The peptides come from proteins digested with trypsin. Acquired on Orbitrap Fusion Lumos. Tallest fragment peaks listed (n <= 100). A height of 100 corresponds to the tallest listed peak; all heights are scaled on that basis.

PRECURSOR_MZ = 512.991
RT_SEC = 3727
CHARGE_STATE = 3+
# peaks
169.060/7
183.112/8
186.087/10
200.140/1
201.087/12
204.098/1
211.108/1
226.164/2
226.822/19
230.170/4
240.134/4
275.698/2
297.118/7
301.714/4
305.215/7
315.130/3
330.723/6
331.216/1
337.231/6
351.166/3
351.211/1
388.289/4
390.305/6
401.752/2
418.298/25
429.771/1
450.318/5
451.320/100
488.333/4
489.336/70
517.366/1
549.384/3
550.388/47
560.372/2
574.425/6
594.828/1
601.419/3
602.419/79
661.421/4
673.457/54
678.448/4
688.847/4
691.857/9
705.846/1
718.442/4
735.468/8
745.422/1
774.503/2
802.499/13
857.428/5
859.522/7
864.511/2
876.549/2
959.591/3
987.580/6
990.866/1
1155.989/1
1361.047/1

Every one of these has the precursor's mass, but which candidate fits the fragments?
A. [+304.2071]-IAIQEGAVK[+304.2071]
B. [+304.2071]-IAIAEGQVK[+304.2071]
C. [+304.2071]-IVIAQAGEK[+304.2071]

B. How many b and y ions does each candidate match? 10 for A, 14 for B and 4 for C.

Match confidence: 99%
Ion assignments: y1 451.32; y1++ 226.16; y2 550.39; y2++ 275.70; y3 678.45; y4 735.47; y5 864.51; b1 418.30; b2 489.34; b3 602.42; b4 673.46; b5 802.50; b6 859.52; b7 987.58; y3-NH3 661.42; y3-NH3++ 331.22; y4-NH3 718.44; a1 390.31; a3 574.43; a5 774.50; a7 959.59; internal GQ 186.09; internal AE 201.09; internal EGQ-H2O 297.12; internal EGQ 315.13; whole tag 305.22